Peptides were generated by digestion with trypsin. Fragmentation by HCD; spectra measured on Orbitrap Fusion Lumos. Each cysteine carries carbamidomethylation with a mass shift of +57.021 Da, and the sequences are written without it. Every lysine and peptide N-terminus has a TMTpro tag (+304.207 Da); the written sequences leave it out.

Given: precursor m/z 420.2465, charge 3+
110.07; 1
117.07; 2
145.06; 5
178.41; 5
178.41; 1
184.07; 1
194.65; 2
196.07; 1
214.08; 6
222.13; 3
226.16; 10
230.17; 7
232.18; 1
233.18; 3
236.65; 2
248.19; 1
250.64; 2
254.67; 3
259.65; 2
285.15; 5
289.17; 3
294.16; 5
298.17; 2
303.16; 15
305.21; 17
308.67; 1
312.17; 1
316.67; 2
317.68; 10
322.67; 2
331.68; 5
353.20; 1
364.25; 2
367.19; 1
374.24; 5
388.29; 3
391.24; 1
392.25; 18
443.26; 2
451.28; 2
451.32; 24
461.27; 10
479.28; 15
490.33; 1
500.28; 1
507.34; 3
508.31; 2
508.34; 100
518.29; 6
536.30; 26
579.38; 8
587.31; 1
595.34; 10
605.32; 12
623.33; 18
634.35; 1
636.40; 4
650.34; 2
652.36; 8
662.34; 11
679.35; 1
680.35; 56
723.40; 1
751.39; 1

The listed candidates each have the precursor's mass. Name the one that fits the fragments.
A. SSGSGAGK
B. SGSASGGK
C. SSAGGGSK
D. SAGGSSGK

SSGSGAGK (A).

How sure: 0.99
Explained peaks: int SG-CO (117.07), int SG (145.06), y1(2+) (226.16), y2(2+) (254.67), whole tag (305.21), a1 (364.25), b1 (392.25), a2 (451.28), y1 (451.32), b2-H2O (461.27), b2 (479.28), y2-H2O (490.33), y2 (508.34), b3-H2O (518.29), b3 (536.30), y3 (579.38), a4 (595.34), b4-H2O (605.32), b4 (623.33), y4 (636.40), a5 (652.36), b5-H2O (662.34), b5 (680.35), a6 (723.40), b6 (751.39)